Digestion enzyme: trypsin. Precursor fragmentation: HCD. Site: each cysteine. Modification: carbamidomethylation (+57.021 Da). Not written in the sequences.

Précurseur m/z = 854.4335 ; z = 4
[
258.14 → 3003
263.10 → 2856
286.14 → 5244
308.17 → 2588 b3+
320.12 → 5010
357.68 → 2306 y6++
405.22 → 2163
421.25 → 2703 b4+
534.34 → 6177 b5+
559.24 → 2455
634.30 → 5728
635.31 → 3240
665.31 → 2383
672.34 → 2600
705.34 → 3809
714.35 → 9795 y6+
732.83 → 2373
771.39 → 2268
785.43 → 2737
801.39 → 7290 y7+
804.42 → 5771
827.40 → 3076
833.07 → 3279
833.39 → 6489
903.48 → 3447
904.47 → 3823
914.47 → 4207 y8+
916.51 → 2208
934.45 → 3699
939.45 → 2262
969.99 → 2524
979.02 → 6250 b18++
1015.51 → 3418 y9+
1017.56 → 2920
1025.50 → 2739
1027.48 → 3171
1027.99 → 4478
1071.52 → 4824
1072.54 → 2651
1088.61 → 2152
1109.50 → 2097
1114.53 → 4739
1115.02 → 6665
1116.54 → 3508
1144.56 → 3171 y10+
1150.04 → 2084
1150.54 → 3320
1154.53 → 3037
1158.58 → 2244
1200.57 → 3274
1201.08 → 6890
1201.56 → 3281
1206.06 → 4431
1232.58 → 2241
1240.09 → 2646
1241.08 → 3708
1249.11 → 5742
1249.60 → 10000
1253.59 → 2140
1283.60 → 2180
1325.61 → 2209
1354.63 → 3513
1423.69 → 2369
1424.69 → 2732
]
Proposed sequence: LGHLLPIVGNIHDSVDFEWQETLSPGEQQR
Certainty: 90%
Other candidates: none close
Modified residues: none | Formula: C152H232N42O48 | Backbone bonds with an ion: 9 of 29 | Observed mass: 3413.705 Da | Stretches of unproven order: L1-H3, P6-E18, W19-Q20, P25-R30